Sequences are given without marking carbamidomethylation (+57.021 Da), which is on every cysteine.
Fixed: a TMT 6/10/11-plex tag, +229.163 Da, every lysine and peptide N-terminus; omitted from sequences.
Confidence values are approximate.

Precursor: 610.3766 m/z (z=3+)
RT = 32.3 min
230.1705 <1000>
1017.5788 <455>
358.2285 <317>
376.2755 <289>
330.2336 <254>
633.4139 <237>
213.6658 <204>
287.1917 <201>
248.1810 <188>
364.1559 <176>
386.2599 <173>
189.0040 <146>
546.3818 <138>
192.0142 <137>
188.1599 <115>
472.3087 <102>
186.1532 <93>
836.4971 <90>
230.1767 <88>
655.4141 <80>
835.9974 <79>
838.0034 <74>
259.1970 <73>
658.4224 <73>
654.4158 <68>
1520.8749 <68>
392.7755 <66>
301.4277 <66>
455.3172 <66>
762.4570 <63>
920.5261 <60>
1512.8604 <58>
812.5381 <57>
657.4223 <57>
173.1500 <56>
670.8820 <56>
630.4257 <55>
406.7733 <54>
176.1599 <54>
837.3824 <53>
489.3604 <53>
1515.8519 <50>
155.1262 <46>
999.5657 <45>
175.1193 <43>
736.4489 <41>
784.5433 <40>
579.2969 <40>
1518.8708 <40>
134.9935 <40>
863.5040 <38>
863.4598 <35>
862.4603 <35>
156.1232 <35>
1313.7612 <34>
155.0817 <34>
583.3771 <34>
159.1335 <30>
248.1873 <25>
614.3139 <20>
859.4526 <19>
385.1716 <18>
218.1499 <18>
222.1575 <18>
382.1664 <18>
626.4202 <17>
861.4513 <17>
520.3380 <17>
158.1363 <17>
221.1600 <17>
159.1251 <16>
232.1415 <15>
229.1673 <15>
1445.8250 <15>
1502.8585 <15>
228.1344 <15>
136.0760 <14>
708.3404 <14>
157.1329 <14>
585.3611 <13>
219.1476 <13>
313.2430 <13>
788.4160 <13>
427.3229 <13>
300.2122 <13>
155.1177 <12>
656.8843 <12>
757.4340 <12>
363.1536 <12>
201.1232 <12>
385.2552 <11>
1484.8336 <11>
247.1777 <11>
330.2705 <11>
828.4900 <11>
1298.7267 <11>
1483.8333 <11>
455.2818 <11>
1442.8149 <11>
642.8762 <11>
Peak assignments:
230.1705 → tag ion
259.1970 → a1
287.1917 → b1
330.2336 → a2
358.2285 → b2
376.2755 → y1
385.1716 → int(PGTE)
406.7733 → b4++
455.2818 → b3
489.3604 → y2
546.3818 → y3
633.4139 → y4
670.8820 → b10++
736.4489 → y10++
762.4570 → y5
784.5433 → a4
812.5381 → b4
863.5040 → y6
920.5261 → y7
999.5657 → y8-H2O
1017.5788 → y8
Candidates, best first:
1) GAPKPGTESGLK (0.99)
Modified residues: only the fixed ones
Molecular formula: C73[13C]12H144N17[15N]3O23
Calculated monoisotopic mass: 1828.1027 Da
Precursor mass error: +2.9 ppm
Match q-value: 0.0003
Neutral mass: 1828.108 Da
Stretches of unproven order: none

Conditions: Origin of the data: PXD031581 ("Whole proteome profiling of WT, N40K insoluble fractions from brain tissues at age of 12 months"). The origin of the sample is Mus musculus. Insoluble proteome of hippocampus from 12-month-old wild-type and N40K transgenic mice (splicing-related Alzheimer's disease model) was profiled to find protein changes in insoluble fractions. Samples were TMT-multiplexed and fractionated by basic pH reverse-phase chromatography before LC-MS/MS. Conditions of this sample: run type: fraction series; material: hippocampus; time: 12 months of age; extract: RIPA-insoluble fraction (8 M urea, 2% SDS); tmt mix: wild type and N40K transgenic; fraction: 15. Protein cleavage by trypsin. The instrument was Q Exactive HF, and the fragmentation method was HCD.